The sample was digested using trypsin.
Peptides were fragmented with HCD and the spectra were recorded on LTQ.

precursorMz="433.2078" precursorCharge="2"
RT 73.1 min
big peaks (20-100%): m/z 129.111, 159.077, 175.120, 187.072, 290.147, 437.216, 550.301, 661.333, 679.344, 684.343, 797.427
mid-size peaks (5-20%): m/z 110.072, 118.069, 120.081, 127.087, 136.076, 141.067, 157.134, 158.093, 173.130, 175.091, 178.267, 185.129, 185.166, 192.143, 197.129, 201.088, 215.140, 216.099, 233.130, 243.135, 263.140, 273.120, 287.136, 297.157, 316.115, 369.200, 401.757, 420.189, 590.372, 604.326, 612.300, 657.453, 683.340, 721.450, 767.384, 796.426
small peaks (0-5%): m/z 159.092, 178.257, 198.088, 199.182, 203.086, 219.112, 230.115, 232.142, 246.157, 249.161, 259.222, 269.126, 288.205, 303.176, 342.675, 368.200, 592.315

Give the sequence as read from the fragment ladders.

The precursor at m/z 433.2078, charge 2+, has a neutral mass of 864.401 Da.

y ladder, read from the C-terminal end, beginning with water plus a proton (19.018):
y1 175.120: +156.102 = R
y2 290.147: +115.027 = D
y3 437.216: +147.069 = F
y4 550.301: +113.085 = L/I
y5 679.344: +129.043 = E
Subtract the last y ion from the whole peptide (MH+): 186.06 = tentatively W, or A + D, or E + G, order unknown

Stepping through the b ions from the N-terminus, beginning from a proton (1.007):
b ion 187.072: +186.065 = tentatively W, or A + D, or E + G, order unknown
b ion 316.115: +129.043 = E

That gives <gap 186.065>ELFDR; these steps do not settle the rest. I and L are not distinguished.

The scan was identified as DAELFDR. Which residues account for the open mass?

186.065: DA, 186.064 by calculation
Whole peptide: calculated 864.398 Da, measured 864.401.

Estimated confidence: high
Fragment matches: {"immonium F": 120.081, "y1-NH3": 158.093, "a2": 159.077, "y1": 175.120, "b2": 187.072, "int. AE": 201.088, "int. EL-CO": 215.140, "int. EL": 243.135, "y2-NH3": 273.120, "y2": 290.147, "b3": 316.115, "y3-NH3": 420.189, "y3": 437.216, "y4": 550.301, "y5-H2O": 661.333, "y5": 679.344}
Likely co-fragmented peptide: IANTVIAGWHGR [z=3] - b2 185.129, y2 232.142, y3 369.200, y5 612.300, y6 683.340, y7 796.426